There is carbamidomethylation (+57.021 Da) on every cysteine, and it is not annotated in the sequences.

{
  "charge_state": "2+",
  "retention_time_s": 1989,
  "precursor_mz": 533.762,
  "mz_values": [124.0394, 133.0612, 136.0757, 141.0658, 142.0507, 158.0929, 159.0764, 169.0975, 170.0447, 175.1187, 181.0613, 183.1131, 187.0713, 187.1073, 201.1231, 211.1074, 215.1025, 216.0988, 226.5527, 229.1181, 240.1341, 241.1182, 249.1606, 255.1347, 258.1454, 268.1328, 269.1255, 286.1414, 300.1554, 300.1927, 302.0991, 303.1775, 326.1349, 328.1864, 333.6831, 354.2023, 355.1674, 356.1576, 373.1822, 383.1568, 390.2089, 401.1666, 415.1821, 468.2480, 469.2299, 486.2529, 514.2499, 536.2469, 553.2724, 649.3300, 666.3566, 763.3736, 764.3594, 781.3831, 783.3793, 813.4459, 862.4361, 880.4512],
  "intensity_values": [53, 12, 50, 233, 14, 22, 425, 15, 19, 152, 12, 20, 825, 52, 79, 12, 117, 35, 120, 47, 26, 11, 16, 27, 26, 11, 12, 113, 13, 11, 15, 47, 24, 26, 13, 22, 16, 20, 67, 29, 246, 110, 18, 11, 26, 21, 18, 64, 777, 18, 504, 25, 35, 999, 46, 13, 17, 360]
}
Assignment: GEVDIYSQR 99%
Theoretical neutral mass: 1065.5091 Da; Intensity explained: 86%; Bonds covered: 7 of 8; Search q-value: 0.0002; Protein match: Peptide ABC transporter substrate-binding protein (CBS1_06675, A0ABX5QSF3); Position in protein: 268-276; Stretches of unproven order: G1-E2
Fragment annotation: 781.3831 (y6); 187.0713 (b2); 553.2724 (y4); 666.3566 (y5); 159.0764 (a2); 880.4512 (y7); 390.2089 (y3); 175.1187 (y1); 215.1025 (internal VD); 286.1414 (b3); 401.1666 (b4); 201.1231 (internal EV-CO); 373.1822 (y3-NH3); 536.2469 (y4-NH3); 187.1073 (internal VD-CO); 136.0757 (imm Y); 303.1775 (y2); 229.1181 (internal EV); 216.0988 (internal SQ); 383.1568 (b4-H2O); 328.1864 (internal VDI); 258.1454 (a3); 763.3736 (y6-H2O); 158.0929 (y1-NH3); 486.2529 (a5); 649.3300 (y5-NH3); 514.2499 (b5); 862.4361 (y7-H2O); 333.6831 (y5++); 211.1074 (internal EV-H2O)

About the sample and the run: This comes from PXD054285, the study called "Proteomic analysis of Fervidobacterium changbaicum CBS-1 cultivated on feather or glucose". Sample: Fervidobacterium changbaicum. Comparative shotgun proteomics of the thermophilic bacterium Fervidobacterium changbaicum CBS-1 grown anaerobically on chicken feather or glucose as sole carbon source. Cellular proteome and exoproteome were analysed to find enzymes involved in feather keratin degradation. Protease used: trypsin. Source instrument: Orbitrap Exploris 480.